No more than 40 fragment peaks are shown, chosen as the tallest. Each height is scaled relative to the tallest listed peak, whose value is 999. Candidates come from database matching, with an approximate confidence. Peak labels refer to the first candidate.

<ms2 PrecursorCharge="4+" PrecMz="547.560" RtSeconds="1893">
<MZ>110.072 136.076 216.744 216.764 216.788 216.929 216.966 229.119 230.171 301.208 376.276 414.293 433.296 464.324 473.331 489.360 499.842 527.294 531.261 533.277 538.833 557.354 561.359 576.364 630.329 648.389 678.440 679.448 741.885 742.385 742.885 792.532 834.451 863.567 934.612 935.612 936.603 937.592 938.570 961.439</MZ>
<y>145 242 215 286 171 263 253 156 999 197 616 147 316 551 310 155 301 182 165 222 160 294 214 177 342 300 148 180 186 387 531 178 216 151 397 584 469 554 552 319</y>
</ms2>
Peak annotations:
* 230.17 = intact tag
* 376.28 = y1+
* 464.32 = y4++
* 630.33 = b4+
* 961.44 = b7+
* 473.33 = y2+
* 499.84 = y5++
* 557.35 = y6++
* 531.26 = b3+
Proposed sequence: (+229.16)-EN(+0.98)GVTDDLDAPK(+229.16)PK(+229.16), probability 95%
Mods: a TMT 6/10/11-plex tag on the N-terminus, deamidation on N2, a TMT 6/10/11-plex tag on K12 and a TMT 6/10/11-plex tag on K14 | Elemental formula: C87[13C]12H162N19[15N]3O32 | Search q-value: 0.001 | Protein match: RNA helicase (Ddx50, D3ZG48) | Protein's organism: Rattus norvegicus | Neutral mass: 2186.211 Da

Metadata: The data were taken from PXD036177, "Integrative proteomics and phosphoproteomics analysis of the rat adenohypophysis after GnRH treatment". Sampled organism(s): Rattus norvegicus. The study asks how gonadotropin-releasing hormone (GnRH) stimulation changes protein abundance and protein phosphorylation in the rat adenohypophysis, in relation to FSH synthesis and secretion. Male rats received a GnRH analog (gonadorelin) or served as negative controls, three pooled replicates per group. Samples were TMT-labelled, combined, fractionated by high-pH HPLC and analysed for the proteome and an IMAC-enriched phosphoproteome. Experimental condition: material: adenohypophysis; multiplexed conditions: negative control and GnRH (gonadorelin) treated. Protein digestion was performed with trypsin. Acquisition: HCD on Q Exactive HF.